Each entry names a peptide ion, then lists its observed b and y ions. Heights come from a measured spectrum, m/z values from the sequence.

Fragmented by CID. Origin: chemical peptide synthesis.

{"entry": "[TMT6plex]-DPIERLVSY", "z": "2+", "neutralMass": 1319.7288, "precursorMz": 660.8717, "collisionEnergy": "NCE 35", "Mz": [269.113,345.197,420.742,477.285,526.819,555.334,570.335,637.367,684.377,766.409,976.546,1052.630], "height": [5,51,11,7,17,11,14,12,11,2,100,2], "annotation": ["y2","b1","b5(2+)","b6(2+)","b7(2+)","b3","b8(2+)","y5","b4","y6","y8","b7"]}

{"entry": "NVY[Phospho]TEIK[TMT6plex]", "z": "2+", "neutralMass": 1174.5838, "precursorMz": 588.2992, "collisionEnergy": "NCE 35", "Mz": [214.119,360.229,376.276,457.148,481.743,489.360,531.278,558.196,618.402,687.239,719.450,800.323,962.480], "height": [15,2,100,31,4,55,20,28,22,29,49,38,95], "annotation": ["b2","y4(2+)","y1","b3","y5(2+)","y2","y6(2+)","b4","y3","b5","y4","b6","y5"]}

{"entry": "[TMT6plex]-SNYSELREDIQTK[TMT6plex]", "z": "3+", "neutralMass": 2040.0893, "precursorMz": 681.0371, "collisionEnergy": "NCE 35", "Mz": [317.202,376.276,431.245,477.323,540.288,559.822,594.308,604.809,605.382,616.364,662.323,718.466,724.401,782.894,805.933,810.383,833.493,862.954,923.467,962.536,1323.638], "height": [2,8,3,11,8,1,7,1,16,100,58,39,4,9,3,43,9,3,6,5,2], "annotation": ["b1","y1","b2","y2","b7(2+)","y7(2+)","b3","b8(2+)","y3","y8(2+)","b9(2+)","y4","y10(2+)","b11(2+)","y11(2+)","b5","y5","y12(2+)","b6","y6","b9"]}

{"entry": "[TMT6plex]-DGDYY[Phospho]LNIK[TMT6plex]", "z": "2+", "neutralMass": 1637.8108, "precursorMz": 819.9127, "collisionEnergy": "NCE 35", "Mz": [345.197,376.276,402.219,489.360,517.246,603.403,680.309,716.487,923.339,959.516,1036.423,1122.580,1150.466,1237.607,1263.550,1294.628], "height": [48,42,7,18,100,21,11,15,12,11,13,94,20,8,30,53], "annotation": ["b1","y1","b2","y2","b3","y3","b4","y4","b5","y5","b6","y6","b7","y7","b8","y8"]}

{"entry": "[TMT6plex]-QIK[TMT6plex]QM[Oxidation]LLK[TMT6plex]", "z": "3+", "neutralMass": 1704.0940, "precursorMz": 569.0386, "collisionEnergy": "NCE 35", "Mz": [188.642,301.726,358.229,375.243,376.276,414.789,471.313,478.818,489.360,552.336,602.444,608.878,617.901,665.420,674.444,749.479,828.571,877.538,956.629,1329.833], "height": [6,6,61,6,77,94,48,100,90,97,65,87,65,87,100,19,6,10,3,3], "annotation": ["y1(2+)","y3(2+)","b1","y4(2+)","y1","b3(2+)","b2","b4(2+)","y2","b5(2+)","y3","b6(2+)","y6(2+)","b7(2+)","y7(2+)","y4","b3","y5","b4","b7"]}

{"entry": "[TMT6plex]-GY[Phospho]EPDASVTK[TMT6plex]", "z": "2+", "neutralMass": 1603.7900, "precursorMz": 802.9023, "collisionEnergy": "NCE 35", "Mz": [287.192,376.276,473.774,477.323,530.221,538.295,576.392,659.264,659.810,663.424,734.461,756.317,849.488,871.344,942.381,946.541,1029.413,1075.583,1128.481,1229.529,1318.613], "height": [4,32,2,26,9,1,11,43,20,18,99,9,4,100,14,40,3,5,3,6,2], "annotation": ["b1","y1","y7(2+)","y2","b2","y8(2+)","y3","b3","y9(2+)","y4","y5","b4","y6","b5","b6","y7","b7","y8","b8","b9","y9"]}

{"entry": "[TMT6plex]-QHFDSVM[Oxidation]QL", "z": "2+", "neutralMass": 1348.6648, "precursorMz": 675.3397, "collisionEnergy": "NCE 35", "Mz": [260.160,358.229,379.195,407.196,422.711,472.245,495.288,496.729,506.264,545.763,593.296,609.792,642.356,708.323,757.383,844.415,855.392,943.484,992.451,1090.519], "height": [4,1,2,8,2,5,6,3,1,67,4,100,34,1,12,4,2,25,2,23], "annotation": ["y2","b1","b4(2+)","y3","b5(2+)","b6(2+)","b2","y8(2+)","y4","b7(2+)","y5","b8(2+)","b3","y6","b4","b5","y7","b6","y8","b7"]}